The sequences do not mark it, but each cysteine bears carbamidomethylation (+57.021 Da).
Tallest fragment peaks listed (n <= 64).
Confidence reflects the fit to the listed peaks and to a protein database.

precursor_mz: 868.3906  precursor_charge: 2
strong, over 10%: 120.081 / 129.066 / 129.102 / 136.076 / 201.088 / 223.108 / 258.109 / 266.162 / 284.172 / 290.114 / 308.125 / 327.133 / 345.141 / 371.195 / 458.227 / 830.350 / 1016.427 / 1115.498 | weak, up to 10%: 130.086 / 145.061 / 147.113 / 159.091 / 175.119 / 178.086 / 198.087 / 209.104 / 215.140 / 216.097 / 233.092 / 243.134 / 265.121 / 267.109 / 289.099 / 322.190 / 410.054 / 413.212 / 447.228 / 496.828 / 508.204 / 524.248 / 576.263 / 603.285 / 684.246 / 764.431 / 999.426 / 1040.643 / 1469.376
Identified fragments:
147.113,y1
284.172,y2
413.212,y3
830.350,y6
1016.427,y7
1115.498,y8
308.125,b3
508.204,b5
129.102,y1-H2O
130.086,y1-NH3
266.162,y2-H2O
524.248,y4-H2O
233.092,b2-H2O
290.114,b3-H2O
603.285,b6-H2O
223.108,a2
129.066,int GA
145.061,int SG
198.087,int SGA-H2O
201.088,int AE
215.140,int EL-CO
216.097,int SGA
243.134,int EL
258.109,int QE
267.109,int EH
289.099,int CQ
345.141,int SGAE
371.195,int GAEL
136.076,imm. Y
159.091,imm. W
ID: YSGAELVWCQEEHK - 99%
Modifications: only the fixed ones
Formula: C76H110N20O25S
Error: -0.3 ppm
Cleavages seen: 8 of 13
Source protein: 2-oxoglutarate dehydrogenase-like, mitochondrial (Ogdhl, E9Q7L0)
Residues: 953-966
Measured neutral mass: 1734.767 Da

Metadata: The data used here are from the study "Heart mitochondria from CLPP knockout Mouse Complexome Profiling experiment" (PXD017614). This one is from Mus musculus. The sample: material: heart mitochondria; extract: digitonin, BN-PAGE gel slices. Protease used: trypsin. Spectra were acquired on Q Exactive. Charge deconvolution was applied to those fragments whose charge was readable.